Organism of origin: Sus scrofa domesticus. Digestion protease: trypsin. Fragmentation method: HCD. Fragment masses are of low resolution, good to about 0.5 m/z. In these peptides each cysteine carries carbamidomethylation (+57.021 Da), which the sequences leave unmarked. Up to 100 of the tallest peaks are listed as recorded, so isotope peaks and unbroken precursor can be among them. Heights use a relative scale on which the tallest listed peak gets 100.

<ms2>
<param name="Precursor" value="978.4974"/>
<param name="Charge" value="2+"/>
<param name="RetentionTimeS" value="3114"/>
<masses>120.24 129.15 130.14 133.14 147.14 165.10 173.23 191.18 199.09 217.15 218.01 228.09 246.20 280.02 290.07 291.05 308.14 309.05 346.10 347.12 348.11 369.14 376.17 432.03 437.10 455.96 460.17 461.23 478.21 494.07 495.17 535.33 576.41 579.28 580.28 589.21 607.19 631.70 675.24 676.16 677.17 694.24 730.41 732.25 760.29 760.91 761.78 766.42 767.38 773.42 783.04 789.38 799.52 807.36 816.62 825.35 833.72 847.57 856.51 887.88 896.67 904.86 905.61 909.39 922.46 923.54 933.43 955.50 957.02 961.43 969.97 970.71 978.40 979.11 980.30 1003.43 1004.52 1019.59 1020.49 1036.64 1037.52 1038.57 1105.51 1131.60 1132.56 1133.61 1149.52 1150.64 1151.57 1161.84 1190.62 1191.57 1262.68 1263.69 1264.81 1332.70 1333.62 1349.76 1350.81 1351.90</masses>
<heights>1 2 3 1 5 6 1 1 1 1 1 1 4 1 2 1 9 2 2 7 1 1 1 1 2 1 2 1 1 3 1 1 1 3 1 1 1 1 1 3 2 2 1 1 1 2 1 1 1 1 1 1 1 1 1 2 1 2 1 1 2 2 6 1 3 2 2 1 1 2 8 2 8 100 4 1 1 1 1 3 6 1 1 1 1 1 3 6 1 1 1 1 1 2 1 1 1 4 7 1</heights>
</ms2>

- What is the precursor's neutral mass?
  1954.980 Da, calculated as (m/z − 1.00728) × 2.

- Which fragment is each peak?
  129.15 is y1-H2O | 130.14 is y1-NH3 | 147.14 is y1 | 246.20 is y2 | 290.07 is b2-H2O | 308.14 is b2 | 347.12 is y3 | 437.10 is b3 | 478.21 is y4 | 494.07 is b4 | 495.17 is b4 M+1 | 535.33 is y5 | 579.28 is a5 | 589.21 is b5-H2O | 607.19 is b5 | 694.24 is b6 | 766.42 is y8 | 789.38 is b7-H2O | 807.36 is b7 | 922.46 is y9 | 923.54 is y9 M+1 | 969.97 is parent-H2O++ | 1036.64 is y10 | 1131.60 is y11-H2O | 1132.56 is y11-NH3 | 1133.61 is y11-NH3 M+1 | 1149.52 is y11 | 1190.62 is b10 | 1262.68 is y12 | 1332.70 is y13-NH3 | 1333.62 is y13-NH3 M+1 | 1349.76 is y13

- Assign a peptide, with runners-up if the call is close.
  FCEGLSILNRGSSGMTVK
Confidence: 0.90

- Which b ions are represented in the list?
  b2, b3, b4, b5, b6, b7 and b10.

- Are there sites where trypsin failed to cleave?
  n = 1; after R10.

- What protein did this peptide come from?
  Major seminal plasma glycoprotein PSP-I (P35495), residues 94 to 111; number of other genes with the same peptide: 3.